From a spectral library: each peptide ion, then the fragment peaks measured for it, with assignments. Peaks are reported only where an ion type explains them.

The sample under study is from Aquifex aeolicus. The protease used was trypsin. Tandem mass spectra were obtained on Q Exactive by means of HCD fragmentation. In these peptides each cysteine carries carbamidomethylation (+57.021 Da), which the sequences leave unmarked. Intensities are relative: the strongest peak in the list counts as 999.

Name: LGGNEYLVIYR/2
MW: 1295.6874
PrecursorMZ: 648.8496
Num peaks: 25
171.113 292 b2+
172.071 81 internal GN
175.119 400 y1+
228.133 136 b3+
229.094 94 internal GGN
244.093 89 internal NE
301.115 89 internal GNE
321.154 67 y2-NH3+
325.149 68 b4-NH3+
338.182 345 y2+
358.134 64 internal GGNE
406.194 43 internal EYL
451.265 559 y3+
454.193 194 b5-NH3+
471.219 84 b5+
550.334 735 y4+
617.254 63 b6-NH3+
663.418 925 y5+
826.480 999 y6+
937.513 68 y7-H2O+
955.525 588 y7+
1069.563 484 y8+
1126.585 294 y9+
1166.590 96 y10-NH3+
1183.608 925 y10+
Reliability: firm

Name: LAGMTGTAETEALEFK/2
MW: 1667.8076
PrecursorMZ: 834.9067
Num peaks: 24
157.133 325 a2+
159.076 86 internal TG
161.074 72 internal GM-CO
173.091 62 internal TA
185.128 374 b2+
189.068 84 internal GM
242.150 999 b3+
260.108 64 internal AGM
290.117 159 internal GMT
294.181 279 y2+
361.152 61 internal AGMT
405.215 128 y3-H2O+
423.224 176 y3+
536.308 149 y4+
607.347 227 y5+
736.387 98 y6+
837.433 289 y7+
966.474 254 y8+
1037.509 542 y9+
1138.561 266 y10+
1177.581 110 y11-H2O+
1195.578 661 y11+
1296.630 646 y12+
1484.695 212 y14+
Reliability: good